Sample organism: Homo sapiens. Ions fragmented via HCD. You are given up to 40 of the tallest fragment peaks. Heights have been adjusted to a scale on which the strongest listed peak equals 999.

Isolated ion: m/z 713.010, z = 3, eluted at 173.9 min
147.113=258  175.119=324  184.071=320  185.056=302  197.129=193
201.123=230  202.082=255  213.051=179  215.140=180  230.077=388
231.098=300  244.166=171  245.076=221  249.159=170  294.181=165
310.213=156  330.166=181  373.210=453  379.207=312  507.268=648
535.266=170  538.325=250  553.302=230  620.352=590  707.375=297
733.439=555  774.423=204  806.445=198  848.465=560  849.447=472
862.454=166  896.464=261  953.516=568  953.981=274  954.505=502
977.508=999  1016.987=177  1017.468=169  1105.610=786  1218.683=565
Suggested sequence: NDDDETEVLKEDIIQGFR as its M+1 isotope (fairly confident)
Intensity explained: 58%; Backbone bonds with an ion: 12 of 17; Source protein: X-ray repair cross-complementing protein 5 (XRCC5, P13010); Location: 298-315; Precursor neutral mass: 2136.008 Da (M+1 peak)
Matched peaks:
y1 175.12
y3 379.21
y4 507.27
y5 620.35
y6 733.44
y7 848.47
y8 977.51
y9 1105.61
y9++ 553.30
y10 1218.68
y13++ 774.42
y15++ 896.46
y16++ 953.98
b2 230.08
b2-NH3 213.05
a2 202.08
int(ET) 231.10
int(DE) 245.08
int(TEV) 330.17